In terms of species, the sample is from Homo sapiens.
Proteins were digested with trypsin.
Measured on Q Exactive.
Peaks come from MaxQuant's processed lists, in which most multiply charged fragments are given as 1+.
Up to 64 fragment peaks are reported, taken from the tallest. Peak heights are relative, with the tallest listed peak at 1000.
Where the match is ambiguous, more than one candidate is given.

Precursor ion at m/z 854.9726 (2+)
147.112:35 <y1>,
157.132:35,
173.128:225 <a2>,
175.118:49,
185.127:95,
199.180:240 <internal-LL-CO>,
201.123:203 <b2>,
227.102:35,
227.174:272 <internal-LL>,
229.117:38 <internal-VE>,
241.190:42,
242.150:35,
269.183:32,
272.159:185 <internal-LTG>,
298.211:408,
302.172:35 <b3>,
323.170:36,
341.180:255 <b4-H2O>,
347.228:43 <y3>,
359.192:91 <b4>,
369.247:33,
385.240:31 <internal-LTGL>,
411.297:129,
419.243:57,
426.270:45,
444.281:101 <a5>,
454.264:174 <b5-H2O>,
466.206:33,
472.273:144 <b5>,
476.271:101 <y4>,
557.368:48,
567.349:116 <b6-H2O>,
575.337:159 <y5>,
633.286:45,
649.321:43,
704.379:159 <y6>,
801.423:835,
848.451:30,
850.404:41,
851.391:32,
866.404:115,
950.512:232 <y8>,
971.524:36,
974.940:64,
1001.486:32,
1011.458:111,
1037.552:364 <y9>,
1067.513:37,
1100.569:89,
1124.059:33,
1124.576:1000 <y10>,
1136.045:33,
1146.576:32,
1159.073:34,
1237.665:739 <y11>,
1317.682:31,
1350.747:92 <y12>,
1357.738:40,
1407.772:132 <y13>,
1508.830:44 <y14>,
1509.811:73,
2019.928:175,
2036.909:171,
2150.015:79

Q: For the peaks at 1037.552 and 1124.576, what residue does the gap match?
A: Observed difference: 87.024. Matching residue: serine (S). Residue mass: 87.032.

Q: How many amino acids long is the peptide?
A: A total of 16 residues.

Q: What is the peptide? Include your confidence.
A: {"SLTGLLSSFVEVESIK": "99%"}

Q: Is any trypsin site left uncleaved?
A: No site was missed.

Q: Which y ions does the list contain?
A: y1, y3, y4, y5, y6, y8, y9, y10, y11, y12, y13 and y14.

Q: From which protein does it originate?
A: E3 ubiquitin-protein ligase UBR4 (UBR4, Q5T4S7), residues 4240 to 4255.